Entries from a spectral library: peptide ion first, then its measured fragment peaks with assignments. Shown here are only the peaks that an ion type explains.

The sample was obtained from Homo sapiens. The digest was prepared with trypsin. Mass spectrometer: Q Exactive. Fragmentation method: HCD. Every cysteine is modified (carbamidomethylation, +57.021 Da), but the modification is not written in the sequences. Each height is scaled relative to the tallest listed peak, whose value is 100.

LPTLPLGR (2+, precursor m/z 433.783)
86.098(100%) <L/I immonium>;
70.066(68%) <P immonium>;
442.281(57%) <y(4)>;
377.239(50%) <y(7)++>;
656.417(47%) <y(6)>;
555.371(19%) <y(5)>;
199.111(18%) <int. PT>;
183.151(18%) <a(2)>;
175.121(18%) <y(1)>;
181.101(14%) <int. PT-H2O>;
294.187(13%) <b(3)-H2O>;
753.454(12%) <y(7)>;
221.646(10%) <y(4)++>;
211.148(9%) <b(2)>;
312.192(8%) <b(3)>;
171.115(7%) <int. LG>;
74.061(5%) <T immonium>
Reliability: highly likely, 95%